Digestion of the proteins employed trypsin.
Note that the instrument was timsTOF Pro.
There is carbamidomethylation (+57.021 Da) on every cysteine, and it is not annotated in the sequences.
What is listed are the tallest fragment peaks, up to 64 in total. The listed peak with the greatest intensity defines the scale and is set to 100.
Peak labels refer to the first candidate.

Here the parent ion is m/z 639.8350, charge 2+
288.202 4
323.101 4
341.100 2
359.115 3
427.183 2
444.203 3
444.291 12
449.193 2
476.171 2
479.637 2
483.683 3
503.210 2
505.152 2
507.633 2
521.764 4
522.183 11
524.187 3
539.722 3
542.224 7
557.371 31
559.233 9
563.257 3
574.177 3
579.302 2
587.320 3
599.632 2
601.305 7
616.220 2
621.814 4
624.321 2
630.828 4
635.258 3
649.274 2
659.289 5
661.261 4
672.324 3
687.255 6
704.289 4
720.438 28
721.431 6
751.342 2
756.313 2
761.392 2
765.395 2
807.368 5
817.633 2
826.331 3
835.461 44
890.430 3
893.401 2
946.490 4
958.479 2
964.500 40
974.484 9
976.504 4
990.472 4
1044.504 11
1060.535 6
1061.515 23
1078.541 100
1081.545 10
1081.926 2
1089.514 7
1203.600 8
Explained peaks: 288.202 -> y2; 444.291 -> y4; 557.371 -> y5; 720.438 -> y6; 835.461 -> y7; 964.500 -> y8; 1078.541 -> y9; 444.203 -> b4; 559.233 -> b5; 946.490 -> y8-H2O; 1060.535 -> y9-H2O; 1061.515 -> y9-NH3; 587.320 -> y10-H2O(2+); 427.183 -> b4-NH3; 704.289 -> b6-H2O; 630.828 -> parent-H2O(2+); 359.115 -> int. NED; 522.183 -> int. NEDY
Proposed peptide: SINEDYIGVLR, probability 99%
Modified residues: none; Monoisotopic mass: 1277.6616 Da; Precursor mass error: -4.8 ppm; Bonds covered: 7 of 10; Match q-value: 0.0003; Neutral mass: 1277.655 Da; Residues the ladder does not order: S1-I2, G8-V9, L10-R11